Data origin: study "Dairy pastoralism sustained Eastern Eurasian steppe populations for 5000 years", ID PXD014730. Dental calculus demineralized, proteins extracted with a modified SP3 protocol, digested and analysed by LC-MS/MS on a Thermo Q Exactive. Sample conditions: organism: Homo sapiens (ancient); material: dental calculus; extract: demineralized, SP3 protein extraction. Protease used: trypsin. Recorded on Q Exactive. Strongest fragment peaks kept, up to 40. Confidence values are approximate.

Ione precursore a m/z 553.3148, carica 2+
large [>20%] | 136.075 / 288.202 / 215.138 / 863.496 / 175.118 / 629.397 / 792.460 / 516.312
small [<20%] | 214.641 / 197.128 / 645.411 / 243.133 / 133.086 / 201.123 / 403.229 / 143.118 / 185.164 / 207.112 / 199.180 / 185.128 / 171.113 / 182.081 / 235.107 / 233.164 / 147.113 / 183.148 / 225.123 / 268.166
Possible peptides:
- ELAYLLDIR, 0.99
PTMs: none; Molecular formula: C51H84N12O15; Calculated monoisotopic mass: 1104.6179 Da; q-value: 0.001; Measured neutral mass: 1104.615 Da; Residues the ladder does not order: E1-L2
Peak assignments: 175.118 is y1, 288.202 is y2, 403.229 is y3, 516.312 is y4, 629.397 is y5, 792.460 is y6, 863.496 is y7, 243.133 is b2, 225.123 is b2-H2O, 215.138 is a2, 185.128 is LA internal, 207.112 is AY-CO internal, 235.107 is AY internal, 136.075 is imm Y